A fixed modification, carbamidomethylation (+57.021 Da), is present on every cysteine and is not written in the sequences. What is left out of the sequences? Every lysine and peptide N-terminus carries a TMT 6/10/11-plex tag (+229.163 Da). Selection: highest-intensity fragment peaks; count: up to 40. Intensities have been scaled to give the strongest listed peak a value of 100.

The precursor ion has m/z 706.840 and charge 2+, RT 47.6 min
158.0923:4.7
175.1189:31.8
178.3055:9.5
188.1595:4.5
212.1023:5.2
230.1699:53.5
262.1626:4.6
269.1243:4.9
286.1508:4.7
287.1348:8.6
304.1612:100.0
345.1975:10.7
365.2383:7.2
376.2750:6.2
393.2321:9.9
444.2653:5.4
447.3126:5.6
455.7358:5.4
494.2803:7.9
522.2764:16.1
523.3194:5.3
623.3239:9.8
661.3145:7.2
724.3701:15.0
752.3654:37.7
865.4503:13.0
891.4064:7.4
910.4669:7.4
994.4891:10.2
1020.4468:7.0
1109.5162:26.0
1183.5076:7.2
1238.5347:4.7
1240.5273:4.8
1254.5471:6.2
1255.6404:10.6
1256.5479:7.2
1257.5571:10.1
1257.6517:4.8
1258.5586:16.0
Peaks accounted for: y1-NH3 = 158.0923, y1 = 175.1189, whole tag = 230.1699, y2-H2O = 286.1508, y2-NH3 = 287.1348, y2 = 304.1612, a1 = 365.2383, b1 = 393.2321, a2 = 494.2803, b2 = 522.2764, b3 = 623.3239, y5 = 661.3145, a4 = 724.3701, b4 = 752.3654, b5 = 865.4503, y7 = 891.4064, b6 = 994.4891, y8 = 1020.4468, b7 = 1109.5162
Sequences that fit:
* YETELEDER (high, 99%)
Theoretical neutral mass: 1411.6670 Da; Bond coverage: 8 of 8; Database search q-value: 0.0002; From protein: Myosin-11 (Myh11, O08638); Location: 1601-1609; Protein's organism: Mus musculus; Precursor neutral mass: 1411.665 Da; Specificity: one end was not made by the enzyme

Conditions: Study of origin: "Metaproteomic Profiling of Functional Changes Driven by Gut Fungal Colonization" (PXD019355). Biological source: Mus musculus. Recorded for this sample: material: jejunal tissue. Digestion: trypsin. The mass spectrometer used was Orbitrap Fusion Lumos, with HCD as the fragmentation method.